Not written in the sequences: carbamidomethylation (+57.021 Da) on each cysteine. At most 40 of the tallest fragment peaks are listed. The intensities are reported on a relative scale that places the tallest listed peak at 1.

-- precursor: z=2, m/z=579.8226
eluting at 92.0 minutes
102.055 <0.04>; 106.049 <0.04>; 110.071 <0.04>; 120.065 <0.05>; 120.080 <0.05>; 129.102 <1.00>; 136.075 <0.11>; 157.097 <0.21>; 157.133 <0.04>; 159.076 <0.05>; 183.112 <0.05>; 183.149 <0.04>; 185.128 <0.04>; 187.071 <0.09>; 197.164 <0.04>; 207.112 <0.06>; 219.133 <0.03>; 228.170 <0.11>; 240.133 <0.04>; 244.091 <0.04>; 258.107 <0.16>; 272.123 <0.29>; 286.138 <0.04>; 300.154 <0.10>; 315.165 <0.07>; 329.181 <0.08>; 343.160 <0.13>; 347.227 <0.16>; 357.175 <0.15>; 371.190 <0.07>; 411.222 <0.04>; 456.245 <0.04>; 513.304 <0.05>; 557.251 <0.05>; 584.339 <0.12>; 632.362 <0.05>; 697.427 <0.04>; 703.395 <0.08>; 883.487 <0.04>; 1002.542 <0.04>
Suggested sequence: GVDALADAVKVT (0.99)
PTMs: none
Precursor error: +1.2 ppm
Intensity explained: 77%
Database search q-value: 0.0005
Protein: Chaperonin GroEL (groEL, P28598)
Species: Bacillus subtilis
Precursor neutral mass: 1157.631 Da
Annotation:
- 120.065: y1
- 219.133: y2
- 347.227: y3
- 632.362: y6
- 703.395: y7
- 1002.542: y10
- 157.097: b2
- 272.123: b3
- 343.160: b4
- 456.245: b5
- 102.055: y1-H2O
- 129.102: a2
- 315.165: a4
- 157.133: int(AL-CO)
- 159.076: int(DA-CO)
- 185.128: int(AL)
- 187.071: int(DA)
- 228.170: int(VK)
- 258.107: int(ADA)
- 286.138: int(VDA)
- 300.154: int(DAL)
- 357.175: int(ADAV)
- 371.190: int(DALA)

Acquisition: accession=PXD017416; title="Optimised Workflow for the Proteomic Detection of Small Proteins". Sampled organism(s): Bacillus subtilis subsp. subtilis str. 168. The sample: strain: 168 trp+; material: cells (intracellular proteins); extract: Lys-C digest; method: Q Exactive, HCD. The technique used to fragment the peptides was HCD.